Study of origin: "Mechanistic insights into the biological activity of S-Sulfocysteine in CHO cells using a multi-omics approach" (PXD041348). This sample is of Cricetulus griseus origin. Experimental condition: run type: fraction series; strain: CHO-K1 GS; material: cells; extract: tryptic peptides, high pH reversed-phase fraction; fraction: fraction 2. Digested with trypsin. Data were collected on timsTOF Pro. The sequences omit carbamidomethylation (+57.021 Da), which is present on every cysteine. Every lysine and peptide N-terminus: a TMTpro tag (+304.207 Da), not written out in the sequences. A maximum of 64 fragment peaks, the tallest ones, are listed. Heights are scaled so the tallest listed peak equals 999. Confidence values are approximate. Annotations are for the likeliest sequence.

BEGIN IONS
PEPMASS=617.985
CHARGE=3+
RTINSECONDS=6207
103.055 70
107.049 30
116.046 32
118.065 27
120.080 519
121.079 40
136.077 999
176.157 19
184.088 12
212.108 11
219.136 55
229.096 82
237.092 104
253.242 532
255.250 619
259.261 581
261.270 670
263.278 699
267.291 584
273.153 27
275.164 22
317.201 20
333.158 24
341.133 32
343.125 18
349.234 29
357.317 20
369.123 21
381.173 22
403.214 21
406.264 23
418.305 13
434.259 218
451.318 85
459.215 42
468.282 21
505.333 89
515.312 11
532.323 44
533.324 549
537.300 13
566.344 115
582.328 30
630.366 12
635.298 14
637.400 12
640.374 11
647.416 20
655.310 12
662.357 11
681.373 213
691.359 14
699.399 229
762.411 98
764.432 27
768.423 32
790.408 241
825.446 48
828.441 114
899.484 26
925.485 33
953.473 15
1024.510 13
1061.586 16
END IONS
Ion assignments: 451.318 = y1; 566.344 = y2; 681.373 = y3; 828.441 = y4; 899.484 = y5; 434.259 = b1; 533.324 = b2; 790.408 = b4; 953.473 = b5; 1024.510 = b6; 275.164 = y2-17^2; 515.312 = b2-18; 406.264 = a1; 505.333 = a2; 762.411 = a4; 120.080 = imm. F; 136.077 = imm. Y
Peptide: EVPCYAFDDK - secure, 99%
Modifications: only the fixed ones
Elemental formula: C71[13C]14H128N14[15N]4O25S
Monoisotopic mass: 1850.9370 Da
Intensity explained: 40%
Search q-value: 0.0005
Neutral mass: 1850.933 Da